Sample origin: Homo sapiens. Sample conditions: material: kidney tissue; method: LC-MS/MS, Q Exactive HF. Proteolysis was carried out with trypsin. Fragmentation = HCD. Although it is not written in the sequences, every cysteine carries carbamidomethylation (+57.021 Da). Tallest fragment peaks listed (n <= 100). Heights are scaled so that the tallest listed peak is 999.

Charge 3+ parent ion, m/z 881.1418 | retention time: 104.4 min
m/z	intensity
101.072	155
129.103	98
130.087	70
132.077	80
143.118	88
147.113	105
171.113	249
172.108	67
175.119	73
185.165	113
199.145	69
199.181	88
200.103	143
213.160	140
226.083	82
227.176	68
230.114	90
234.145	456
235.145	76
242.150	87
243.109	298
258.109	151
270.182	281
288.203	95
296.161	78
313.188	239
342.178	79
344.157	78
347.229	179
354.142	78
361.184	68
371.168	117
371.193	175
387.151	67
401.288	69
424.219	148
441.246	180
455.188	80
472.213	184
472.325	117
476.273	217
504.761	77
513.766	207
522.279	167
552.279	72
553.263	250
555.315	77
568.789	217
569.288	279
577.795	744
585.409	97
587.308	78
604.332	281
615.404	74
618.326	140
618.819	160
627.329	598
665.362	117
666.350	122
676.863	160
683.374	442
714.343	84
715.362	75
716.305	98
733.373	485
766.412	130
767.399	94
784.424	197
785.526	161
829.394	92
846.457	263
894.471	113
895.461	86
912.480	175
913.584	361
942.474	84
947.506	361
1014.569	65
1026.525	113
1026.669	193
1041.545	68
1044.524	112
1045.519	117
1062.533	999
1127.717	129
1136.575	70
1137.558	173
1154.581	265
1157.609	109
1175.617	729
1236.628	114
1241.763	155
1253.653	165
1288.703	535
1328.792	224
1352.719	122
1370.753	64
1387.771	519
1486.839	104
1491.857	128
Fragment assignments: 147.113 -> y1, 234.145 -> y2, 347.229 -> y3, 476.273 -> y4, 604.332 -> y5, 733.373 -> y6, 846.457 -> y7, 947.506 -> y8, 1062.533 -> y9, 1175.617 -> y10, 1288.703 -> y11, 1387.771 -> y12, 1486.839 -> y13, 200.103 -> b2, 313.188 -> b3, 441.246 -> b4, 683.374 -> b6, 784.424 -> b7, 912.480 -> b8, 1026.525 -> b9, 1154.581 -> b10, 1253.653 -> b11, 1352.719 -> b12, 129.103 -> y1-H2O, 130.087 -> y1-NH3, 587.308 -> y5-NH3, 715.362 -> y6-H2O, 1044.524 -> y9-H2O, 1157.609 -> y10-H2O, 1370.753 -> y12-NH3, 296.161 -> b3-NH3, 424.219 -> b4-NH3, 552.279 -> b5-H2O, 553.263 -> b5-NH3, 665.362 -> b6-H2O, 666.350 -> b6-NH3, 766.412 -> b7-H2O, 767.399 -> b7-NH3, 894.471 -> b8-H2O, 895.461 -> b8-NH3, 1136.575 -> b10-H2O, 1137.558 -> b10-NH3, 1236.628 -> b11-NH3, 101.072 -> a1, 172.108 -> a2, 185.165 -> int(VL-CO), 199.145 -> int(VV), 199.181 -> int(LL-CO), 213.160 -> int(VL), 227.176 -> int(LL), 230.114 -> int(TQ), 242.150 -> int(LQ), 243.109 -> int(QN), 258.109 -> int(QE), 342.178 -> int(NQV), 344.157 -> int(TQN), 371.168 -> int(QNQ), 371.193 -> int(LQE), 387.151 -> int(EQE), 472.213 -> int(TQNQ), 1045.519 -> y9-H2O isotope
Candidates, best first: {"QALQELTQNQVVLLDTLEQEISK via the M+1 peak": "fairly confident, 90%"}
PTMs: none
Chemical formula: C114H194N30O41
Calculated monoisotopic mass: 2639.4018 Da
Intensity explained: 65%
Protein: Biogenesis of lysosome-related organelles complex 1 subunit 6 (BLOC1S6, Q9UL45)
Position in protein: 69-91
Neutral mass: 2640.404 Da (M+1 peak)